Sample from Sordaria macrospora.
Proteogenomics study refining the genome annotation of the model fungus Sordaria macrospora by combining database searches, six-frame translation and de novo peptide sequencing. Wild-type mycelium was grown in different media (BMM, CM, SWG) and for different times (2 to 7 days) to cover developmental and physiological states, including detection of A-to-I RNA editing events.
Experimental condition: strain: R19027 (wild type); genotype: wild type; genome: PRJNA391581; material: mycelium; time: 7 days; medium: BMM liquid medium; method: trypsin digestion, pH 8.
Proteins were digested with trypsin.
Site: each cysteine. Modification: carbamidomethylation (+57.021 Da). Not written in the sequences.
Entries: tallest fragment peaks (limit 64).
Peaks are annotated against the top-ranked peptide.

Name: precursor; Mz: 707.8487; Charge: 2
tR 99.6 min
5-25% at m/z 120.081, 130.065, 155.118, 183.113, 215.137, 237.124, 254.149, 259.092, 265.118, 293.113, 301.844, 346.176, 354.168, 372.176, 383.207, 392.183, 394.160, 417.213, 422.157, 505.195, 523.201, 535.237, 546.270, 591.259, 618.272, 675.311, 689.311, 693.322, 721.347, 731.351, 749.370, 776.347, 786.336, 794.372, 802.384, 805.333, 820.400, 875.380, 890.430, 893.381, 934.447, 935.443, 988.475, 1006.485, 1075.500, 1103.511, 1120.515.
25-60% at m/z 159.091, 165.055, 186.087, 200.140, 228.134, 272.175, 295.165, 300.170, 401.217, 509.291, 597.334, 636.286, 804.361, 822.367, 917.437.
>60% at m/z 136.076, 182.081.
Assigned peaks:
ion	m/z
y1	182.081
y2	295.165
b2	300.170
b3	401.217
b5	693.322
b6	822.367
b7	935.443
b8	1006.485
b9	1120.515
y3-17	392.183
b3-18	383.207
b4-18	546.270
b5-18	675.311
b6-18	804.361
b7-18	917.437
b8-18	988.475
b9-17	1103.511
a2	272.175
a6	794.372
internal-AN	186.087
internal-NL-28	200.140
internal-LT	215.137
internal-NL	228.134
internal-TY-28	237.124
internal-EE	259.092
internal-TY	265.118
internal-YE	293.113
internal-EEL-18	354.168
internal-EEL	372.176
internal-TYE	394.160
internal-YEE	422.157
internal-TYEE	523.201
internal-YEEL	535.237
imm. Y	136.076
imm. W	159.091
Interpretation: WLTYEELANLY (0.99)
Mods: none
Molecular formula: C68H95N13O20
Calculated monoisotopic mass: 1413.6816 Da
Mass error: +0.9 ppm
Explained intensity: 69%
Bonds covered: 8 of 10
Species: Sordaria macrospora
Cleavage: one end was not made by the enzyme